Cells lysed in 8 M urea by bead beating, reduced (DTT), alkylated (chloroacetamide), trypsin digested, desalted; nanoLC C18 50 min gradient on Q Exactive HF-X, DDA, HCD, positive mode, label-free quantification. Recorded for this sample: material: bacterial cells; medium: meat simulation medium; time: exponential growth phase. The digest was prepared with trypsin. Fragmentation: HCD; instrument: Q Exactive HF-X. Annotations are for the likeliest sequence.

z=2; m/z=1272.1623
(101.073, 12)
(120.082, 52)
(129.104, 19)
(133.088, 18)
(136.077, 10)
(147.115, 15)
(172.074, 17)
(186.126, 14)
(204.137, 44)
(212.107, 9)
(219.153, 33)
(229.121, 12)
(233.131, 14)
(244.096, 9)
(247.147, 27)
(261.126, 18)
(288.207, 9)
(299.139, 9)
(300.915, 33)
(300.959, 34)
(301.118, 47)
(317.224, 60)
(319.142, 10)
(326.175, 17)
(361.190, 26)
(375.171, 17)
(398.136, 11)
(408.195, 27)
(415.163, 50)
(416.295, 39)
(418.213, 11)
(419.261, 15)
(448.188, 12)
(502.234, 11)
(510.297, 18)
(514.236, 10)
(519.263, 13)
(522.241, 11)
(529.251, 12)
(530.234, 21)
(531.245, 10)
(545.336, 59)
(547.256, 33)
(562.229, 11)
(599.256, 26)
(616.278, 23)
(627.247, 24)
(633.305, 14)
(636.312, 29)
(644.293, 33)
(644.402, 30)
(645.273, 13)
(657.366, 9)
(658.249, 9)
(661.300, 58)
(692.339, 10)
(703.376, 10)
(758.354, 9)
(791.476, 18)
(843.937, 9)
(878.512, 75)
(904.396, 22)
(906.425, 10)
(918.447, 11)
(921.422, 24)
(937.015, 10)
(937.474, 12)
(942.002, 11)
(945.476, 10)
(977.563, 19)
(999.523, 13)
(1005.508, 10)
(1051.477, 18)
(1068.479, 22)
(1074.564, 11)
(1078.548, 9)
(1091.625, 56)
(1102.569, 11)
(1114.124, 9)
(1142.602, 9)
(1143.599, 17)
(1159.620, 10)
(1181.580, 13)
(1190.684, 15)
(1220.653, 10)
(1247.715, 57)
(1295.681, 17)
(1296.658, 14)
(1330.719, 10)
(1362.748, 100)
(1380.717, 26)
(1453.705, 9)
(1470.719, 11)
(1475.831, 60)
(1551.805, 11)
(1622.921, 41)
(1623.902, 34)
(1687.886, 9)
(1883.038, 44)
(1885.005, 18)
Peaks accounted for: 147.115 -> y1, 204.137 -> y2, 317.224 -> y3, 416.295 -> y4, 545.336 -> y5, 644.402 -> y6, 791.476 -> y7, 878.512 -> y8, 977.563 -> y9, 1091.625 -> y10, 1190.684 -> y11, 1247.715 -> y12, 1362.748 -> y13, 1475.831 -> y14, 1622.921 -> y15, 1883.038 -> y17, 942.002 -> y17(2+), 247.147 -> b2, 361.190 -> b3, 418.213 -> b4, 547.256 -> b5, 661.300 -> b6, 758.354 -> b7, 921.422 -> b8, 1068.479 -> b9, 1181.580 -> b10, 129.104 -> y1-18, 186.126 -> y2-18, 529.251 -> b5-18, 530.234 -> b5-17, 904.396 -> b8-17, 1051.477 -> b9-17, 219.153 -> a2, 519.263 -> a5, 633.305 -> a6, 172.074 -> NG internal, 212.107 -> NP internal, 229.121 -> ID internal, 233.131 -> PY-28 internal, 244.096 -> EN internal, 261.126 -> PY internal, 301.118 -> NGE internal, 375.171 -> NPY internal, 408.195 -> PYF internal, 415.163 -> NGEN internal, 522.241 -> NPYF internal, 636.312 -> PYFID internal, 120.082 -> imm. F, 136.077 -> imm. Y
Top candidate: FVNGENPYFIDGVNVSFVEVLGK
Probability correct: 99%
Modifications: none
Theoretical neutral mass: 2542.2744 Da
Bonds covered: 21 of 22
From protein: Diaminopimelate epimerase (dapF, A0A2R8A198)
Position in protein: 192-214
Species: Carnobacterium divergens
Observed mass: 2542.310 Da
Residues whose order the peaks leave open: F1-V2